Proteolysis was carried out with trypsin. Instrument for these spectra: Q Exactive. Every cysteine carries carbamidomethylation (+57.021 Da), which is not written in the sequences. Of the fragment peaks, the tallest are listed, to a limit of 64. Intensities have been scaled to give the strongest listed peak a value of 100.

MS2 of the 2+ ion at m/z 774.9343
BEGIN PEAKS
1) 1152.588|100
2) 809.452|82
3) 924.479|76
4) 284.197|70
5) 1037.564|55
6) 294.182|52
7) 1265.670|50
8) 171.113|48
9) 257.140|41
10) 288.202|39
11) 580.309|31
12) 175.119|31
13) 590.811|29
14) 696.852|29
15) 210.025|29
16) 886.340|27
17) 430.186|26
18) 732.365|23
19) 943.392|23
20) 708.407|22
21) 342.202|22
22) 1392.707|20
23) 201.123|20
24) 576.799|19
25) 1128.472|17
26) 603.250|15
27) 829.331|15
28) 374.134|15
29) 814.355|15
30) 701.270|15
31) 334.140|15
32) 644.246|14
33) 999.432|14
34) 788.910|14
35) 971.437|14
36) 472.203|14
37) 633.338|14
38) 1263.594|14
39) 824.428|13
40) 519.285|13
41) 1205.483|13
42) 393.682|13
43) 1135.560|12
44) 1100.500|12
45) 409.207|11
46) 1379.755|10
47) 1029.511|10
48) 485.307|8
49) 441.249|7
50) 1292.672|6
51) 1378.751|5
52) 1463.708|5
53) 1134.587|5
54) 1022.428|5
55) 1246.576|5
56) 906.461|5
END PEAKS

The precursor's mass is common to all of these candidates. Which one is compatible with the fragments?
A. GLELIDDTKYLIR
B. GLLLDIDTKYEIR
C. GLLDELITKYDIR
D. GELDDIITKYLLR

B, which is GLLLDIDTKYEIR. Matched b and y ion counts: 4 for A, 15 for B, 7 for C and 2 for D.

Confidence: confident, 99%
Labelled peaks: 1152.588 is y(9) | 809.452 is y(6) | 924.479 is y(7) | 284.197 is b(3) | 1037.564 is y(8) | 1265.670 is y(10) | 171.113 is b(2) | 288.202 is y(2) | 580.309 is y(4) | 175.119 is y(1) | 708.407 is y(5) | 342.202 is LLD internal | 576.799 is y(9)²⁺ | 633.338 is y(10)²⁺ | 519.285 is y(8)²⁺ | 1135.560 is y(9)-NH3 | 1378.751 is y(11) | 1134.587 is y(9)-H2O | 906.461 is y(7)-H2O